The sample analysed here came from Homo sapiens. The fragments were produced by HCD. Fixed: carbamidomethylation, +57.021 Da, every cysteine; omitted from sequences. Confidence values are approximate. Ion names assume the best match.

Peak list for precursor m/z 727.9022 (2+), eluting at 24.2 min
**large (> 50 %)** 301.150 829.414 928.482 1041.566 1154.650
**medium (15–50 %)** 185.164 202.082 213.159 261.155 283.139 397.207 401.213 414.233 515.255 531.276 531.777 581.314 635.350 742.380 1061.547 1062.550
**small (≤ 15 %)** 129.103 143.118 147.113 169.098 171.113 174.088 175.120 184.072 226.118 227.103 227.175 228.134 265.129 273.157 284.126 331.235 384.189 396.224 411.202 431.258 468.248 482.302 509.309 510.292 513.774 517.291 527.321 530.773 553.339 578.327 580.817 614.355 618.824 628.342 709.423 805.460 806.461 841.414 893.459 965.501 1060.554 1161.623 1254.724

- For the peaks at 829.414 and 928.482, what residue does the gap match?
  The separation is 99.068, consistent with valine (V) at residue mass 99.068.

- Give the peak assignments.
  y1 at 175.120, y3 at 401.213, y4 at 515.255, y5 at 628.342, y6 at 742.380, y7 at 829.414, y8 at 928.482, y9 at 1041.566, y10 at 1154.650, b2 at 202.082, b3 at 301.150, b4 at 414.233, b5 at 527.321, y3-NH3 at 384.189, b2-H2O at 184.072, b3-H2O at 283.139, b3-NH3 at 284.126, b4-H2O at 396.224, b4-NH3 at 397.207, b5-H2O at 509.309, b5-NH3 at 510.292, a2 at 174.088, a3 at 273.157, int(VL-CO) at 185.164, int(VL) at 213.159, int(PE) at 227.103, int(LL) at 227.175, int(NL) at 228.134

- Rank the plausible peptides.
  1. NSVLLVSNLNPER: 99%